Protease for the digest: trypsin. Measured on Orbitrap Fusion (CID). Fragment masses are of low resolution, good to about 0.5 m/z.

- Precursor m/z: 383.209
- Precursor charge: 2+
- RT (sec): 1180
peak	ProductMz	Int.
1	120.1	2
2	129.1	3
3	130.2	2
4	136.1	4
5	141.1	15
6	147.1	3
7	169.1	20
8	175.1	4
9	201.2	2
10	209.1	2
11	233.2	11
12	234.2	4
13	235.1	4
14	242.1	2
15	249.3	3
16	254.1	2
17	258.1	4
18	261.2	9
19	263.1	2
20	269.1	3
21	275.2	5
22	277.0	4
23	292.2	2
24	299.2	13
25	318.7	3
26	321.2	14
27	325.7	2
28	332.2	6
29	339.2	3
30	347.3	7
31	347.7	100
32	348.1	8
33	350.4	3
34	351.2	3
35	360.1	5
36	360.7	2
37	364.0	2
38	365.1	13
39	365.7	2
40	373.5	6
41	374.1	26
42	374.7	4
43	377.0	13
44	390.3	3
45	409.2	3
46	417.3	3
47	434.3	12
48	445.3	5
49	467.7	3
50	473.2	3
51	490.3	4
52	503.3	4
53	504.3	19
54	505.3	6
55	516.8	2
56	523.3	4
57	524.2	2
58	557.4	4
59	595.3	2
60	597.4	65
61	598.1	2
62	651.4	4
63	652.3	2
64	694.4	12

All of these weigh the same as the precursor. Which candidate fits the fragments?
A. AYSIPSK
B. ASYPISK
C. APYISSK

The answer is C. Count the b and y ions that match: 5 for A, 5 for B and 11 for C.

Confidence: confident
Annotation: 347.7 = y6++, 597.4 = y5, 374.1 = p-H2O++, 169.1 = b2, 141.1 = a2, 321.2 = y3, 299.2 = y5++, 434.3 = y4, 694.4 = y6, 332.2 = b3, 445.3 = b4, 234.2 = y2, 136.1 = Imm-Y, 147.1 = y1, 129.1 = y1-H2O